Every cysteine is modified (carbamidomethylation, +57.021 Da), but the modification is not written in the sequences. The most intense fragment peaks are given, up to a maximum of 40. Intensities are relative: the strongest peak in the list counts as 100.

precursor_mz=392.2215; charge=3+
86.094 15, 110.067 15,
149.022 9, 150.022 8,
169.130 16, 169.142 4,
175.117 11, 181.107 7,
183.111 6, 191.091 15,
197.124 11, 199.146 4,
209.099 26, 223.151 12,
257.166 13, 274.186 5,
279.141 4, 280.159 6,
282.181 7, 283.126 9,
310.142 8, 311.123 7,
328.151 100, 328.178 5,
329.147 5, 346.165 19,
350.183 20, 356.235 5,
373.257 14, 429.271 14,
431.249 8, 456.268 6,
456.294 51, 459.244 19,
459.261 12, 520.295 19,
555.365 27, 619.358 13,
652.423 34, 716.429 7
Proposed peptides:
- HAHIPVM[+15.9949]VVR (99%)
Share of listed intensity explained: 55%; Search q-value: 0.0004; Protein match: Universal stress protein G (uspG, A0A0V9IU63); Location: 133-142; Order taken from the database: H1-A2
Explained peaks: 86.094 [Imm-L/I] | 175.117 [y1] | 181.107 [a2] | 191.091 [b2-H2O] | 209.099 [b2] | 274.186 [y2] | 328.151 [b3-H2O] | 346.165 [b3] | 356.235 [y3-NH3] | 373.257 [y3] | 431.249 [a4] | 456.294 [y4-CH4SO] | 459.244 [b4] | 520.295 [y4] | 619.358 [y5]

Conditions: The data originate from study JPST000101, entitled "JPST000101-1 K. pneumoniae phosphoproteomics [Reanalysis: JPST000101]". The analysed material came from Klebsiella pneumoniae. Phosphoproteomics of bacteria using a phosphopeptide enrichment protocol designed to identify over 1000 phosphopeptides from a single bacterial sample, used to define serine/threonine phosphorylation motifs. Conditions of this sample: extract: phosphopeptide enrichment. Digested with trypsin. Measurements were performed with TripleTOF 5600 as the instrument.